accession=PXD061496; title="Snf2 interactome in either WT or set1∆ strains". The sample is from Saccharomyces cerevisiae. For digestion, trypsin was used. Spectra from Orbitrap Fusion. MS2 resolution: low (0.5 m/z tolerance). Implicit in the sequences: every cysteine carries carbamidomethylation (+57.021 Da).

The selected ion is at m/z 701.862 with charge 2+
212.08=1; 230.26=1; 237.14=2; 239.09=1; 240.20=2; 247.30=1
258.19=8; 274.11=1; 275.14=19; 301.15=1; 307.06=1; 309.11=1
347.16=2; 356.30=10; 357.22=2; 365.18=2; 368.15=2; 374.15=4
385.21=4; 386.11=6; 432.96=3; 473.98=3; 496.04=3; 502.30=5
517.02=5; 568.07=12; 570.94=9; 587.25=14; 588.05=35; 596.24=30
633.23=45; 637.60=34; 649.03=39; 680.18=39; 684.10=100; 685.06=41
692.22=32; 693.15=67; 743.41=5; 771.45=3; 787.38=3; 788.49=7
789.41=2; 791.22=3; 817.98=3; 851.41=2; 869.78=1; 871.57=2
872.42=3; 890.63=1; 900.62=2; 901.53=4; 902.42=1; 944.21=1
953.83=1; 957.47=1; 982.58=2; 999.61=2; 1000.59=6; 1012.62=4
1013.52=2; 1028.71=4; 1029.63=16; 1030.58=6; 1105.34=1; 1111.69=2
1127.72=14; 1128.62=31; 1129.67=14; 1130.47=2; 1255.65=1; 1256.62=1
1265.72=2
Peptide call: HHVQIQQQQQ[+0.9840]K - 75% or HHVQIQQ[+0.9840]QQQK - 10% or HHVQIQQQ[+0.9840]QQK - 10%
Positional isomers that this scan does not fully resolve.
From protein: SWI/SNF chromatin-remodeling complex subunit SNF5 (SNF5, P18480)
Position in protein: 213-223
Taxon: Saccharomyces cerevisiae
Measured neutral mass: 1401.709 Da
Fragment matches for the first candidate:
  275.14 b(2)+
  356.30 b(3)-H2O+
  357.22 b(3)-H2O+ isotope
  374.15 b(3)+
  502.30 b(4)+
  633.23 y(10)++
  693.15 prec-H2O++
  743.41 b(6)+
  771.45 y(6)-NH3+
  788.49 y(6)+
  789.41 y(6)+ isotope
  871.57 b(7)+
  901.53 y(7)+
  902.42 y(7)+ isotope
  999.61 b(8)+
  1012.62 y(8)-NH3+
  1013.52 y(8)-NH3+ isotope
  1029.63 y(8)+
  1030.58 y(8)+ isotope
  1111.69 y(9)-NH3+
  1127.72 b(9)+
  1128.62 y(9)+
  1129.67 y(9)+ isotope
  1265.72 y(10)+